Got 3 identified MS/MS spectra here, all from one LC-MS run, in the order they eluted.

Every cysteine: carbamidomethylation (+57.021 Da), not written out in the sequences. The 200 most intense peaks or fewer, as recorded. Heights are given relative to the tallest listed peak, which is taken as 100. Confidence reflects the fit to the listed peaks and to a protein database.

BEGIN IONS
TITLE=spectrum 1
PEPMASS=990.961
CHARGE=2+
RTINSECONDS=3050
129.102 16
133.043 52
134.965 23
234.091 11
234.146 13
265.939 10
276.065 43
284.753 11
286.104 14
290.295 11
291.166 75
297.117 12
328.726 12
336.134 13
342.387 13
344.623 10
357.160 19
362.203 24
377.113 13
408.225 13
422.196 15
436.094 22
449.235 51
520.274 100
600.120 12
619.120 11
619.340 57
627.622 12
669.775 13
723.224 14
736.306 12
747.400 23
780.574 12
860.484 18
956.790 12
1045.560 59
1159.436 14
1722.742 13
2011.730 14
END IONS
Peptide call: LTCDCTGQGGAIQVASAGSK (0.90)
Modifications: only the fixed ones; Molecular formula: C78H133N25O31S2; Matched intensity: 66%
Marked peaks: 129.102 y1-H2O | 133.043 immonium C(cam) | 234.146 y2 | 276.065 internal CD | 291.166 y3 | 357.160 b3-H2O | 362.203 y4 | 377.113 internal TCD | 436.094 internal CDC | 449.235 y5 | 520.274 y6 | 619.340 y7 | 747.400 y8 | 860.484 y9 | 1045.560 y12

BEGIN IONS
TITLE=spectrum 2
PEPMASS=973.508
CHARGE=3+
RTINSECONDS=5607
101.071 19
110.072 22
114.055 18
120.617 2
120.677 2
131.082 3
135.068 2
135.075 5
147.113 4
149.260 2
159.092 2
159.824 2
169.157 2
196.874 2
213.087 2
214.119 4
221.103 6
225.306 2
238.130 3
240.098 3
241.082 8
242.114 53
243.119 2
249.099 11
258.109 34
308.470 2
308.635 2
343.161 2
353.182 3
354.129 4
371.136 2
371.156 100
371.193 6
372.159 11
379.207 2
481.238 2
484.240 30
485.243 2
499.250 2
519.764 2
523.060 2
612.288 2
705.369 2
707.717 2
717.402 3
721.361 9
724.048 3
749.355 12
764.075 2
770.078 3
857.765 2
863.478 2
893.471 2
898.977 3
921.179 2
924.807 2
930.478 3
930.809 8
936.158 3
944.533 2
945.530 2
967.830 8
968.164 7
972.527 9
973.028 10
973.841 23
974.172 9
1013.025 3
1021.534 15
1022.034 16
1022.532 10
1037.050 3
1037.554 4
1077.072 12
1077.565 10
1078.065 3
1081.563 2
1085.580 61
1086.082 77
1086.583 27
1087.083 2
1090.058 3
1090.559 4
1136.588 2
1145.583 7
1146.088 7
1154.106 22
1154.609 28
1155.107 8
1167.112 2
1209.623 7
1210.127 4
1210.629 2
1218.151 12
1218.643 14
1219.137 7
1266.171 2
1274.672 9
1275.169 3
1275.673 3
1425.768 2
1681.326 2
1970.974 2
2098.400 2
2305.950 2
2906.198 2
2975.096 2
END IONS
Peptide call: (ac)-AQELQHPEFARAGQQAGLQVWRVEK (0.90)
Modifications: acetylation on the N-terminus; Molecular formula: C129H200N40O38; Matched intensity: 76%
Marked peaks: 101.071 immonium Q | 110.072 immonium H | 114.055 b1 | 147.113 y1 | 159.092 immonium W | 214.119 a2 | 240.098 internal QE-H2O | 242.114 b2 | 243.119 b2 M+1 | 258.109 internal QE | 343.161 a3 | 353.182 internal QEL-H2O | 354.129 b3-NH3 | 371.156 b3 | 371.193 internal QEL | 372.159 b3 M+1 | 379.207 internal LQH | 484.240 b4 | 485.243 b4 M+1 | 499.250 internal QELQ | 717.402 y5 | 721.361 a6 | 749.355 b6 | 863.478 y15^2 | 944.533 y7 | 945.530 y7 M+1 | 967.830 precursor-NH3^3 | 968.164 precursor-NH3^3 M+1 | 1037.050 y18^2 | 1037.554 y18^2 M+1 | 1077.072 y19-NH3^2 | 1077.565 y19-NH3^2 M+1 | 1078.065 y19-NH3^2 M+2 | 1085.580 y19^2 | 1086.082 y19^2 M+1 | 1086.583 y19^2 M+2 | 1087.083 y19^2 M+3 | 1145.583 y20-NH3^2 | 1146.088 y20-NH3^2 M+1 | 1154.106 y20^2 | 1154.609 y20^2 M+1 | 1155.107 y20^2 M+2 | 1209.623 y21-NH3^2 | 1210.127 y21-NH3^2 M+1 | 1210.629 y21-NH3^2 M+2 | 1218.151 y21^2 | 1218.643 y21^2 M+1 | 1219.137 y21^2 M+2 | 1266.171 y22-NH3^2 | 1274.672 y22^2 | 1275.169 y22^2 M+1 | 1275.673 y22^2 M+2

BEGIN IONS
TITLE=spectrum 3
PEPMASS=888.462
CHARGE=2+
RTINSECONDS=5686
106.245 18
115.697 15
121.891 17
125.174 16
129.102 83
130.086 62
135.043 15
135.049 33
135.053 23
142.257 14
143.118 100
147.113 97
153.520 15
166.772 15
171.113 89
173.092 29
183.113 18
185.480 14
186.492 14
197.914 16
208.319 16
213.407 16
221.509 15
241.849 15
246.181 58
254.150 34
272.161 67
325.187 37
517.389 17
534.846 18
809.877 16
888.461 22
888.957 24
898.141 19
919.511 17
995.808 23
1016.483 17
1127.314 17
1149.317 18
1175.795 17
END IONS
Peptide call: AVTAADMEARLACGLVK (0.90)
Modifications: only the fixed ones; Molecular formula: C74H130N22O24S2; Matched intensity: 61%
Marked peaks: 129.102 y1-H2O | 130.086 y1-NH3 | 143.118 a2 | 147.113 y1 | 171.113 b2 | 173.092 internal TA | 246.181 y2 | 254.150 b3-H2O | 272.161 b3 | 325.187 b4-H2O | 888.461 precursor^2 | 888.957 precursor^2 M+1 | 1016.483 b10

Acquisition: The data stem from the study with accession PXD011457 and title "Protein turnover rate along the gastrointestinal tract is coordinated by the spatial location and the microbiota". Organism(s): Mus musculus. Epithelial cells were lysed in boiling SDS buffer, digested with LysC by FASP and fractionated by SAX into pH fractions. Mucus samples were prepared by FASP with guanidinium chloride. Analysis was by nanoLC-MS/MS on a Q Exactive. The sample: fraction: SAX fraction pH 11. The technique used to fragment the peptides was HCD.